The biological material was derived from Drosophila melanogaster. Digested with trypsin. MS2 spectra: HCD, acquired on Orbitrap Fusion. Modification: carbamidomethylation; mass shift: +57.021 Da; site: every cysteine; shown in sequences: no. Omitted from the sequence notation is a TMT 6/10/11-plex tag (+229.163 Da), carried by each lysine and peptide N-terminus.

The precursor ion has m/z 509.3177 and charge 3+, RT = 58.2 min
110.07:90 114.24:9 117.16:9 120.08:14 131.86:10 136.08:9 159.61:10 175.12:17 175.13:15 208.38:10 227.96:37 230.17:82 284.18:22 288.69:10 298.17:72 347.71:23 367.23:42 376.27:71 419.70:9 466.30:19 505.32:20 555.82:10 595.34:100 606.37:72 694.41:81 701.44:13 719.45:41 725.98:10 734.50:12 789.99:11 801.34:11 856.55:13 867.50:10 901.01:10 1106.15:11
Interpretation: HVEVILTEK
Est. probability: 99%
Other candidates: nothing close
Mods: only the fixed ones; Molecular formula: C64[13C]8H122N14[15N]2O19; Monoisotopic mass: 1524.9281 Da; Neutral mass: 1524.931 Da; Peptide ends: one end was not made by the enzyme; Order not shown by the fragments: none
Assigned peaks:
- immonium H, 110.07
- whole tag, 230.17
- b_3^2, 298.17
- b_4^2, 347.71
- b_1, 367.23
- y_1, 376.27
- b_2, 466.30
- y_2, 505.32
- b_3, 595.34
- y_3, 606.37
- b_4, 694.41
- y_4-H2O, 701.44
- y_4, 719.45